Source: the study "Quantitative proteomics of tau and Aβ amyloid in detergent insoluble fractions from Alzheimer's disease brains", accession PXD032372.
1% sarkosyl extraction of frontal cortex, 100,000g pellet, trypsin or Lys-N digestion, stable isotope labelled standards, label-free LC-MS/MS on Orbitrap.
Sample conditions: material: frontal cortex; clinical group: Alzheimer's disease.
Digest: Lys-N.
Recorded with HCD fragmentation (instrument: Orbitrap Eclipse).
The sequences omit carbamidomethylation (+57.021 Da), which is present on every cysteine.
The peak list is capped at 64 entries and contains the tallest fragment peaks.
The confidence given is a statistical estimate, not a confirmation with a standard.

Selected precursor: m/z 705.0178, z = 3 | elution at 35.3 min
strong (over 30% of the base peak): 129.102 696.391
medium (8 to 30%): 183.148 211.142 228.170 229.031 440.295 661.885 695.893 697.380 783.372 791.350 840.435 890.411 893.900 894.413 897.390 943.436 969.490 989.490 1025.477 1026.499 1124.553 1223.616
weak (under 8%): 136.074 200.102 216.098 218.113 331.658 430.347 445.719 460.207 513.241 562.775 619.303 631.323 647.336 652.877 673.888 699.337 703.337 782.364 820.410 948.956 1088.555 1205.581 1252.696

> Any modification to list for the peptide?
No, there is none to report.

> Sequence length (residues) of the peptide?
19 residues long.

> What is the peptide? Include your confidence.
KVVGCSCVVVKDYGKESQA
Confidence: near certain, 99%

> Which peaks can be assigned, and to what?
218.11,y2 +QA
619.30,y6
782.36,y7 +Y
897.39,y8 +D
1025.48,y9 +K
513.24,y9++
1124.55,y10 +V
562.78,y10++
1223.62,y11 +V
893.90,y16++
943.44,y17++ +V
228.17,b2 +KV
631.32,b6
791.35,b7 +C
890.41,b8 +V
445.72,b8++
989.49,b9 +V
1088.56,b10 +V
840.44,b15++
200.10,y2-H2O
211.14,b2-NH3
699.34,precursor-NH3+++
216.10,internal SQ
136.07,immonium Y

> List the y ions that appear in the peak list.
y2, y6, y7, y8, y9, y10, y11, y16 and y17.

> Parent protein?
Small ribosomal subunit protein eS12 (RPS12, P25398), residues 102 to 120.